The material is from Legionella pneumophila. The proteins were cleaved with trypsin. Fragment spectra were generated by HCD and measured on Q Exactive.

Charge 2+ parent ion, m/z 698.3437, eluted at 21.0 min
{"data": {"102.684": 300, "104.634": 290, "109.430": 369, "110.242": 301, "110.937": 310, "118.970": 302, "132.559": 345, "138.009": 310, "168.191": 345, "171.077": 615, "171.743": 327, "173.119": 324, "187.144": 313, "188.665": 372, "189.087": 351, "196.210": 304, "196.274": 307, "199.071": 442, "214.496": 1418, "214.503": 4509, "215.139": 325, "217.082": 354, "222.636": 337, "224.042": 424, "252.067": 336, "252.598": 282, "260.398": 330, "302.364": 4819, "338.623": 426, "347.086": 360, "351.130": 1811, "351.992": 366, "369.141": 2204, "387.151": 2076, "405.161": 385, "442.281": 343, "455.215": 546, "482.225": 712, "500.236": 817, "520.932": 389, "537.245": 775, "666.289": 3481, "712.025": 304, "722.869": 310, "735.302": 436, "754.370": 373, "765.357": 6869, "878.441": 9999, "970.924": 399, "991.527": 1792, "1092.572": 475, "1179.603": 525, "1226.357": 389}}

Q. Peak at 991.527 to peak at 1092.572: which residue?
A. For a gap of 101.045, the match is threonine (T), with residue mass 101.048.

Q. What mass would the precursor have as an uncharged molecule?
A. The value is 1394.673 Da, the product of (m/z − 1.00728) and 2.

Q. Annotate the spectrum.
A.
187.14: int TI-28
189.09: a2
199.07: b2-18
215.14: int TI
217.08: b2
387.15: b4-18
405.16: b4
500.24: b5-18
537.25: y4
666.29: y5
765.36: y6
878.44: y7
991.53: y8
1092.57: y9
1179.60: y10

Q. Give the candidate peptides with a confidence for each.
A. {"ESSTIIVETC(cam)TR": "99%"}

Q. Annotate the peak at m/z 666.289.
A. Ion y5 is the peak at m/z 666.289: the last 5 residues (ETCTR), charge 1+.

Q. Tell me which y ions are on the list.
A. y4, y5, y6, y7, y8, y9 and y10.

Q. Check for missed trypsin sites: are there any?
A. The peptide contains none.

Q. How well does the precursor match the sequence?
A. Calculated m/z: 698.3428; error: +1.2 ppm.